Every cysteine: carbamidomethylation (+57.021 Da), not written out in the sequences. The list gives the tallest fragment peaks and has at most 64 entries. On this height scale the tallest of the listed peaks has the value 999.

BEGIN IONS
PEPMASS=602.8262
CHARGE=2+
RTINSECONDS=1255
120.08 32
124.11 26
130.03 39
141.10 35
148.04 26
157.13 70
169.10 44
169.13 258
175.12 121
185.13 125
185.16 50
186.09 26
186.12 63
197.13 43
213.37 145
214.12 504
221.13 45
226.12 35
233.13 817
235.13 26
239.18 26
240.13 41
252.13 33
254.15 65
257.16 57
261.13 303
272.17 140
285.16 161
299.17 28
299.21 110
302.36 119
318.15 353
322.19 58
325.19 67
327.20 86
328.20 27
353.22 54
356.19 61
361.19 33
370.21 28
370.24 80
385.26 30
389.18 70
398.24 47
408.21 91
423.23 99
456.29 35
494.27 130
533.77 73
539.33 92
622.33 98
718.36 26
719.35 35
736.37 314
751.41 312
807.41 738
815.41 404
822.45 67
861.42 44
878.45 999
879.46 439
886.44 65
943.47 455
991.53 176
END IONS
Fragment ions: 175.12 y1 +R | 322.19 y2 +F | 423.23 y3 +T | 494.27 y4 +A | 622.33 y5 +Q | 736.37 y6 +N | 807.41 y7 +A | 878.45 y8 +A | 991.53 y9 +I | 214.12 b3 +GGV | 327.20 b4 +I | 398.24 b5 +A | 718.36 y6-H2O | 719.35 y6-NH3 | 861.42 y8-NH3 | 186.12 a3 | 299.21 a4 | 370.24 a5 | 370.21 int. IAAN | 120.08 Imm-F
Candidates:
* GGVIAANQATFR | very strong, 99%
Modified residues: none; Elemental formula: C52H85N17O16; Precursor mass error: +1.5 ppm; Matched intensity: 41%; Backbone bonds with an ion: 9 of 11; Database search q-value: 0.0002; Specificity: one end was not made by the enzyme

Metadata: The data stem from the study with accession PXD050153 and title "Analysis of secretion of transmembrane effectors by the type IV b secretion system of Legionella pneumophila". The sample under study is from Legionella pneumophila. The digestion used trypsin. The instrument was Q Exactive, and the fragmentation method was HCD.